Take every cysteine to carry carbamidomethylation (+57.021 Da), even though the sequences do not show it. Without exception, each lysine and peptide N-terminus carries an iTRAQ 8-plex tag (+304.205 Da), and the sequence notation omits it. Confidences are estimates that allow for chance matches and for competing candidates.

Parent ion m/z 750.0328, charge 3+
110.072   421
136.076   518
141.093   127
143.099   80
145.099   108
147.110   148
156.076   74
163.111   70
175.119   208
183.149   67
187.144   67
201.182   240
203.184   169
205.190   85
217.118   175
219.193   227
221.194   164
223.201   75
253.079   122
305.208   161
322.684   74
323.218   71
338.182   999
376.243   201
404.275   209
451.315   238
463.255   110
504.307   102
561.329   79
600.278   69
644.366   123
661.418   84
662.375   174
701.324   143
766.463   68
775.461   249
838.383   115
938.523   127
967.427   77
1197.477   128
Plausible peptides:
#1 AQGTLYIDDEHTFDYR	confident, 99%
Calculated monoisotopic mass: 2247.0751 Da
Matched intensity: 52%
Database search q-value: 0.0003
Taxon: Penaeus vannamei
Explained peaks:
imm H 110.07
imm Y 136.08
y1 175.12
y2 338.18
b2 504.31
b3 561.33
y4 600.28
b4-H2O 644.37
b4 662.38
y5 701.32
b5 775.46
y6 838.38
b6 938.52
y7 967.43
y9 1197.48

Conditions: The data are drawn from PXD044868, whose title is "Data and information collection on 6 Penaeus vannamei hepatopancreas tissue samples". The sample was prepared from Penaeus vannamei. Conditions of this sample: material: hepatopancreas; treatment: white spot syndrome virus infection; time: 12 h post infection. Cleaved with trypsin. MS used: Q Exactive HF.